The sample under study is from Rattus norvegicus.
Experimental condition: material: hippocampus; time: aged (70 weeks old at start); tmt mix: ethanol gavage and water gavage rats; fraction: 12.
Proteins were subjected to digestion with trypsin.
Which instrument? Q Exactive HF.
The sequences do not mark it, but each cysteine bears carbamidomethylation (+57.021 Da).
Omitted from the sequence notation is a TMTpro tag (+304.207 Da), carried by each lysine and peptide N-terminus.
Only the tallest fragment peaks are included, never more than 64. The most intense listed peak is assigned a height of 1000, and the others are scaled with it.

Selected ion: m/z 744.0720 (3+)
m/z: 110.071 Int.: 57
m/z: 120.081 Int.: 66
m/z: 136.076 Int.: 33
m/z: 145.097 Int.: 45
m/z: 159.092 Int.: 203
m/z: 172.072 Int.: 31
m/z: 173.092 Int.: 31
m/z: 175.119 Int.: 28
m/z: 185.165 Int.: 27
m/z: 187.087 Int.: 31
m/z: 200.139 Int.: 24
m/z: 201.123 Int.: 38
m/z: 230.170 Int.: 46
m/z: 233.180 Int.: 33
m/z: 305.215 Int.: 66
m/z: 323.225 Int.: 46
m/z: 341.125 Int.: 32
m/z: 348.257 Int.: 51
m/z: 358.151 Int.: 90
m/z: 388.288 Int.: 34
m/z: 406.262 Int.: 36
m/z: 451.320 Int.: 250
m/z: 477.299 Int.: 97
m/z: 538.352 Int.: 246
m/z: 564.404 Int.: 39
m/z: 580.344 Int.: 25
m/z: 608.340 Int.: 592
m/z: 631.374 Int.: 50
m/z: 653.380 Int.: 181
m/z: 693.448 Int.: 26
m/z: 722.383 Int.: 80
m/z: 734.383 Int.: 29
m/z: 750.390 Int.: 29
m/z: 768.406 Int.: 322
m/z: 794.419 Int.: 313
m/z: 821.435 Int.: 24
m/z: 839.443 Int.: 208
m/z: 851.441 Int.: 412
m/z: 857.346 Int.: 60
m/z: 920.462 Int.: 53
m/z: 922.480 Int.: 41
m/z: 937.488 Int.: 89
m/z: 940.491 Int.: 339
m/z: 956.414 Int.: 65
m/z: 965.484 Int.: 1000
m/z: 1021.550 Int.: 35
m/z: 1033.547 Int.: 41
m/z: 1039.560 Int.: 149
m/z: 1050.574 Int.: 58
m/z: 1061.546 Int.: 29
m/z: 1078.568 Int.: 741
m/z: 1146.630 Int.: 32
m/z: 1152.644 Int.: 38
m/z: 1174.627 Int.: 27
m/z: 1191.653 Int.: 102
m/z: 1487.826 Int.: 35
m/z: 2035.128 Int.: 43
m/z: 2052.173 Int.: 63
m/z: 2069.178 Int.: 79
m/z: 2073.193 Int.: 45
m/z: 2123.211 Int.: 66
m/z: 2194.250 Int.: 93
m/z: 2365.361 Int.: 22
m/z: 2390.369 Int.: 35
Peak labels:
ion	m/z
y1	451.320
y2	538.352
y3	653.380
y4	768.406
y5	839.443
y6	940.491
y7	1039.560
y8	1152.644
b1	406.262
b2	477.299
b3	608.340
b4	794.419
b5	851.441
b6	965.484
b7	1078.568
b8	1191.653
y4-H2O	750.390
y5-H2O	821.435
y6-H2O	922.480
y7-H2O	1021.550
b7-NH3	1061.546
b8-NH3	1174.627
a3	580.344
a6	937.488
a7	1050.574
int(TA-CO)	145.097
int(GN)	172.072
int(TA)	173.092
int(VT)	201.123
int(WGN)	358.151
W immonium	159.092
whole tag	305.215
Top candidate: TAMWGNLLVTADN[+0.9840]SK
Certainty: 99%
Modifications: deamidation on N13
Elemental formula: C86[13C]14H162N20[15N]4O30S
Mass error: -0.8 ppm
Cleavages seen: 14 of 14
Neutral mass: 2229.194 Da
Order not shown by the fragments: none